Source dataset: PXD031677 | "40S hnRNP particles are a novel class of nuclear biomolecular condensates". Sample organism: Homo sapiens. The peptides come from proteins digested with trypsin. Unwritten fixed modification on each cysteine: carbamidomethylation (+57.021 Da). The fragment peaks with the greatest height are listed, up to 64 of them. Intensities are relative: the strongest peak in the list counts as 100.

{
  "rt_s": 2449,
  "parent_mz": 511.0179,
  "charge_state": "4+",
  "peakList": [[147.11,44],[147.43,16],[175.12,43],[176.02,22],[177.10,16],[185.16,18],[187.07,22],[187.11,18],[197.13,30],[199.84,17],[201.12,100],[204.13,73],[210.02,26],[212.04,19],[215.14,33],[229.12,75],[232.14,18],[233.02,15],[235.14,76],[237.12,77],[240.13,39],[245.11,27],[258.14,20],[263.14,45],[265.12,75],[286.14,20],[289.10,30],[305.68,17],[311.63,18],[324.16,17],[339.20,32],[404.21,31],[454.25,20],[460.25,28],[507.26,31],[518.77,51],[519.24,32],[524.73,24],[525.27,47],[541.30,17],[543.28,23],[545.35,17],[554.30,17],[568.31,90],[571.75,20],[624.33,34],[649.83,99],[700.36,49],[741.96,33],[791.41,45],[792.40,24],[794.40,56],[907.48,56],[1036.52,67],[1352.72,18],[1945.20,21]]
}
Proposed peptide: EKVGEVTYVELFKDAEGK
Confidence in the match: 99%
Could also be: n/a
Calculated mass: 2040.0415 Da; Explained intensity: 63%; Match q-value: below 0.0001; Source protein: Myelin expression factor 2 (MYEF2, Q9P2K5); Species: Homo sapiens; Measured neutral mass: 2040.042 Da
Peaks accounted for:
* 201.12 = int. VT
* 649.83 = y11(2+)
* 568.31 = y10(2+)
* 237.12 = int. TY-28
* 265.12 = int. TY
* 229.12 = int. EV
* 204.13 = y2
* 1036.52 = y9
* 907.48 = y8
* 794.40 = y7
* 518.77 = y9(2+)
* 700.36 = y12(2+)
* 525.27 = b5-18
* 263.14 = b5-18(2+)
* 147.11 = y1
* 240.13 = b2-18
* 624.33 = b11(2+)
* 339.20 = b3-18
* 519.24 = y5
* 404.21 = y4
* 543.28 = b5
* 187.07 = int. GE
* 258.14 = b2
* 286.14 = int. VGE
* 454.25 = y8(2+)
* 187.11 = y2-17